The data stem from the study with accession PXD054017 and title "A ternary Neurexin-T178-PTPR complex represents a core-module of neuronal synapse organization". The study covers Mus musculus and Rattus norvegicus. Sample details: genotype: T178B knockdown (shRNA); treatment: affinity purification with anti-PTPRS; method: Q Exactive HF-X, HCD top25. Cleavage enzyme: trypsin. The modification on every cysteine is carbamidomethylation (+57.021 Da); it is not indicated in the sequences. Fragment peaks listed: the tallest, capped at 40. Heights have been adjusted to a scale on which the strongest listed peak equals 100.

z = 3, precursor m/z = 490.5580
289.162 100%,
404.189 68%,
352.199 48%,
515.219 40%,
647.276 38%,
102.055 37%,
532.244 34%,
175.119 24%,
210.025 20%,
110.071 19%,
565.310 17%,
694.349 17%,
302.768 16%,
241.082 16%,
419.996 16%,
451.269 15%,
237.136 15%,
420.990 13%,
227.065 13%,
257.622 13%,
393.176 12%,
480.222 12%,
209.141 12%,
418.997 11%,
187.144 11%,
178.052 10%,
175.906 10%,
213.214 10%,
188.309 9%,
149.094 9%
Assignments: 175.119 y1 +R, 289.162 y3 +GG, 404.189 y4 +D, 532.244 y5 +Q, 647.276 y6 +D, 352.199 b3 +TLH, 451.269 b4 +V, 565.310 b5 +N, 694.349 b6 +E, 515.219 y5-NH3, 257.622 y5-H2O++, 187.144 a2, 209.141 int. HV-CO, 237.136 int. HV, 480.222 int. HVNE, 102.055 imm E, 110.071 imm H
Match: TLHVNEEDQDGGR
How sure: 99%
Alternative assignments: -
Modifications: none
Calculated monoisotopic mass: 1468.6542 Da
Mass error: -1.4 ppm
Intensity explained: 76%
Bond coverage: 9 of 12
Observed mass: 1468.652 Da